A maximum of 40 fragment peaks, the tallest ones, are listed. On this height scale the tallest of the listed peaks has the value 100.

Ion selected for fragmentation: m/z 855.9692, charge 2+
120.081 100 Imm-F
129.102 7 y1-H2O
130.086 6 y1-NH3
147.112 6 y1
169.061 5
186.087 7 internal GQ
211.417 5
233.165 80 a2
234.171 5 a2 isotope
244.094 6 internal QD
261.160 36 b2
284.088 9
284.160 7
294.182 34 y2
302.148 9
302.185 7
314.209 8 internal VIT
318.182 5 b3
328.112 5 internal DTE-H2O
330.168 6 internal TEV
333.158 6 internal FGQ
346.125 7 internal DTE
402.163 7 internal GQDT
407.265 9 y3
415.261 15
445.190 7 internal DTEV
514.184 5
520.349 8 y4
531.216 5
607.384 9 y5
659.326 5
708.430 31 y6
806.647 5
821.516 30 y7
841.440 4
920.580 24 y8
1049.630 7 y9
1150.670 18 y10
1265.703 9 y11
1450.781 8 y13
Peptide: IFGQDTEVITSLIFK, probability 99%
Modifications: none
Precursor error: -0.1 ppm
Share of listed intensity explained: 86%
Backbone bonds with an ion: 13 of 14
Observed mass: 1709.924 Da

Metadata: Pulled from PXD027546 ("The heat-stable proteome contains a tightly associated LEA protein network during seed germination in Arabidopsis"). In terms of species, the sample is from Arabidopsis thaliana. Conditions of this sample: strain: Col-0; genotype: wild type; extract: heat-stable protein fraction. The sample was digested using trypsin. Instrument = Q Exactive HF; fragmentation = HCD.